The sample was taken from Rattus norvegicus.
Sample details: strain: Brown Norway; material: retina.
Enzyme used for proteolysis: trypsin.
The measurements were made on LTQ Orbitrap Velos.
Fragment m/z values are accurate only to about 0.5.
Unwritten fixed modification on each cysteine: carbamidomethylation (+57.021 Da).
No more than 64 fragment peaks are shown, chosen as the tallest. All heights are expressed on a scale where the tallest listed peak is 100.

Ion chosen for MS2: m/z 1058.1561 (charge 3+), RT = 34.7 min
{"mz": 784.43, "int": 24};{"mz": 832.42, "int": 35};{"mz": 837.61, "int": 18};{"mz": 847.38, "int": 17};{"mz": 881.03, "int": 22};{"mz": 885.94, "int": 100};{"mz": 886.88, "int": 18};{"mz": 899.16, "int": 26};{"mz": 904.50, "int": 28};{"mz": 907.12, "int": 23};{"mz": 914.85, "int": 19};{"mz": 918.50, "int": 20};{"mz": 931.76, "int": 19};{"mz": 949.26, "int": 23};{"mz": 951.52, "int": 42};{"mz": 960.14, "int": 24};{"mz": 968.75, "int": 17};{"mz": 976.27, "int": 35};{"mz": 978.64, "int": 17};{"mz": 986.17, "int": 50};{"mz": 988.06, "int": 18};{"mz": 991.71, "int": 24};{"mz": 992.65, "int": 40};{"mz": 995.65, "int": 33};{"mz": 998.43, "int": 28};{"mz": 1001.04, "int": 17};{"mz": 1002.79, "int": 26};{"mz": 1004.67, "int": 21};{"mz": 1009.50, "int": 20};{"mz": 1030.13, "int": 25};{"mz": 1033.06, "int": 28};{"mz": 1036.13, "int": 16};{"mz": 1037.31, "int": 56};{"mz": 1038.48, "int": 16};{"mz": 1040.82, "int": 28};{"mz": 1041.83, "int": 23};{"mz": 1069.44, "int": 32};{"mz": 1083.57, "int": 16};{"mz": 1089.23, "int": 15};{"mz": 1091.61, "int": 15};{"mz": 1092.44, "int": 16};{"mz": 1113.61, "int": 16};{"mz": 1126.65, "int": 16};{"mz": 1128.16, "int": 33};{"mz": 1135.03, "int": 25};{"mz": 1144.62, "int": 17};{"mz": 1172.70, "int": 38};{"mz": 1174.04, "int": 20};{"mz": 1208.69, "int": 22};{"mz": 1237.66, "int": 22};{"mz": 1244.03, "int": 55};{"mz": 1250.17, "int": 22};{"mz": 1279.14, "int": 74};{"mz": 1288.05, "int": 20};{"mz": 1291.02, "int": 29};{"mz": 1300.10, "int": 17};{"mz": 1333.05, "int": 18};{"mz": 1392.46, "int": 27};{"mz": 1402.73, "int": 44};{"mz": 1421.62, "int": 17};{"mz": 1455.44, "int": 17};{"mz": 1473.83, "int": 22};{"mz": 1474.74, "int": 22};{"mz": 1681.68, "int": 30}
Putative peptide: unidentified
Precursor neutral mass: 3171.446 Da